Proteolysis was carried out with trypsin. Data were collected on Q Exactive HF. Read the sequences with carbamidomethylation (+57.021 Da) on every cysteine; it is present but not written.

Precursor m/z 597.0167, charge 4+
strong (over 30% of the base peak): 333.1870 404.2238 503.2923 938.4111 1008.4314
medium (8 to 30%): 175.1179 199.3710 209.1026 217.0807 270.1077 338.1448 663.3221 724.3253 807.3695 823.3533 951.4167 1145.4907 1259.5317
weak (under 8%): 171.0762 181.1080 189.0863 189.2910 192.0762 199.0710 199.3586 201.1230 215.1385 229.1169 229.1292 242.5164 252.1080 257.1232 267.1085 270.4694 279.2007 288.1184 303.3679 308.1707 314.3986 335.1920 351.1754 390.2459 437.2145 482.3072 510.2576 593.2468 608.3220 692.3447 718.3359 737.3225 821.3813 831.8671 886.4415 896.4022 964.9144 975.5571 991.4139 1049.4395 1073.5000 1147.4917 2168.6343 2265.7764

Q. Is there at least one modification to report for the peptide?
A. Negative.

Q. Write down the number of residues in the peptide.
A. It contains 22 residues.

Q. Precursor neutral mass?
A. That works out to 2384.038 Da: (m/z − 1.00728) × 4.

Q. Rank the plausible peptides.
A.
  ASEVAHEATMVNHGQCCVAGTR | 99%

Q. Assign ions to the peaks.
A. 175.1179 (y1), 333.1870 (y3), 404.2238 (y4), 503.2923 (y5), 663.3221 (y6), 823.3533 (y7), 951.4167 (y8), 1008.4314 (y9), 1145.4907 (y10), 1259.5317 (y11), 288.1184 (b3), 724.3253 (b7), 896.4022 (b9), 991.4139 (b18^2), 270.1077 (b3-18), 181.1080 (int. AH-28), 189.0863 (int. SE-28), 199.0710 (int. SE-18), 201.1230 (int. EV-28), 209.1026 (int. AH), 217.0807 (int. SE), 229.1169 (int. EV), 252.1080 (int. NH), 267.1085 (int. HE), 308.1707 (int. VAH), 338.1448 (int. AHE), 351.1754 (int. VNH), 437.2145 (int. EVAH)

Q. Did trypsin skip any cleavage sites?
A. Zero missed sites.

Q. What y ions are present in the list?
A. y1, y3, y4, y5, y6, y7, y8, y9, y10 and y11.

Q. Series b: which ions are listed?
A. b3, b7, b9 and b18.